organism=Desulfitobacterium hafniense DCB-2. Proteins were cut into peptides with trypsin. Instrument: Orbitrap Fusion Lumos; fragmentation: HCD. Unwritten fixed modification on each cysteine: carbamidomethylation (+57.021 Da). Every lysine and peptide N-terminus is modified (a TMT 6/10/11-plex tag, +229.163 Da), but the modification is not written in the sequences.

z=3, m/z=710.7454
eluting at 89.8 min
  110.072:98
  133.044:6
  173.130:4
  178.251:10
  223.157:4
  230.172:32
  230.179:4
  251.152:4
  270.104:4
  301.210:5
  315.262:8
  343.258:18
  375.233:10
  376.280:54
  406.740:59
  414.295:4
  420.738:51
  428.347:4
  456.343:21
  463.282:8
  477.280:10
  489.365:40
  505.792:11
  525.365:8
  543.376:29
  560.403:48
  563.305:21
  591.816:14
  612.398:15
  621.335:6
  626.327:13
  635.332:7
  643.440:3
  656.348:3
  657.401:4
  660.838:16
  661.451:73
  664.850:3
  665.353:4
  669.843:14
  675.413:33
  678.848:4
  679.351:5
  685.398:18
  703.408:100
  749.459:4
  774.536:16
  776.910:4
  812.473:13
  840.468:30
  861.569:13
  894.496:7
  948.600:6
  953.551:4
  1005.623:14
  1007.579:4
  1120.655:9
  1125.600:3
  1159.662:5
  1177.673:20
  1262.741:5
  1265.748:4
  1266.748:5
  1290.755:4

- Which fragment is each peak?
  376.280 is y1; 489.365 is y2; 560.403 is y3; 661.451 is y4; 774.536 is y5; 861.569 is y6; 948.600 is y7; 1005.623 is y8; 1120.655 is y9; 1177.673 is y10; 1290.755 is y11; 894.496 is y15++; 343.258 is b1; 456.343 is b2; 543.376 is b3; 703.408 is b4; 840.468 is b5; 420.738 is b5++; 953.551 is b6; 477.280 is b6++; 505.792 is b7++; 1125.600 is b8; 563.305 is b8++; 591.816 is b9++; 635.332 is b10++; 678.848 is b11++; 643.440 is y4-H2O; 1159.662 is y10-H2O; 525.365 is b3-H2O; 685.398 is b4-H2O; 626.327 is b10-H2O++; 669.843 is b11-H2O++; 776.910 is b13-H2O++; 315.262 is a1; 428.347 is a2; 675.413 is a4; 812.473 is a5; 223.157 is int(HL-CO); 251.152 is int(HL); 110.072 is H immonium; 133.044 is C(cam) immonium; 230.172 is cleaved tag; 679.351 is b11++ isotope

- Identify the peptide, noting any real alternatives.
  LISCHLGN[Deamidated]GSSITAIK
Est. probability: 99%
Not ruled out: n/a

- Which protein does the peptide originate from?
  Acetate kinase (ackA, B8FRT2), residues 204 to 219.

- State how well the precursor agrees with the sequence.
  We calculate m/z 710.7379, so the error is +10.5 ppm.